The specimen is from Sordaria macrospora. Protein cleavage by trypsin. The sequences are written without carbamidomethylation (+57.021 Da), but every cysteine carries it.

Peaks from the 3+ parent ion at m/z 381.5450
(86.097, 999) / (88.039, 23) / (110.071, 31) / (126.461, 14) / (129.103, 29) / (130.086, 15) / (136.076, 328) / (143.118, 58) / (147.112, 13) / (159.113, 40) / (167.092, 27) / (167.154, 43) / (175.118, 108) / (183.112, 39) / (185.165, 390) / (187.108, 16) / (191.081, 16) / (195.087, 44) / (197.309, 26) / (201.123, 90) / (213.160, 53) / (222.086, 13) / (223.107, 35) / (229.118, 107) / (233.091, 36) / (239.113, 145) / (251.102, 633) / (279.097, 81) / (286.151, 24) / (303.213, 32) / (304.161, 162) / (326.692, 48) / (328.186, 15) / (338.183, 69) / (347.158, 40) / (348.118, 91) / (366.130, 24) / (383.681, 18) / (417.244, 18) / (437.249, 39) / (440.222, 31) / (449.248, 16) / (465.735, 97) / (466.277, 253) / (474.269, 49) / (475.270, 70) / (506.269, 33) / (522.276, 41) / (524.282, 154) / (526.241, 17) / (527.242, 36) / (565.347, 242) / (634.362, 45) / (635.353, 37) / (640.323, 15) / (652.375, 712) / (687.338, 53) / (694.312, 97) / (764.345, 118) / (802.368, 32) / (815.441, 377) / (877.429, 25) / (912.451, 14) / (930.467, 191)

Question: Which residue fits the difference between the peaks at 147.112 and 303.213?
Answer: Taking the difference yields 156.101, in agreement with arginine (R), residue mass 156.101.

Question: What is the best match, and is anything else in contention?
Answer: VIDYSVYRK - high

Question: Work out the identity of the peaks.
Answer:
86.097	immonium L/I
88.039	immonium D
129.103	y1-H2O
130.086	y1-NH3
136.076	immonium Y
147.112	y1
159.113	int SV-CO
185.165	a2
187.108	int SV
201.123	int ID-CO
213.160	b2
223.107	int YS-CO
229.118	int ID
233.091	int YS-H2O
251.102	int YS
279.097	int DY
303.213	y2
326.692	y5++
328.186	b3
348.118	int DYS-H2O
366.130	int DYS
449.248	y3-NH3
465.735	y7++
466.277	y3
506.269	int SVYR
522.276	y8++
565.347	y4
634.362	y5-H2O
635.353	y5-NH3
652.375	y5
815.441	y6
912.451	y7-H2O
930.467	y7
Further peaks fit a co-eluting peptide: THPYGHAIVAGIER/4 at m/z 380.95, with y1 175.118, b2 239.113, y2 304.161, y3 417.244, y4 474.269, b7 764.345, b8 877.429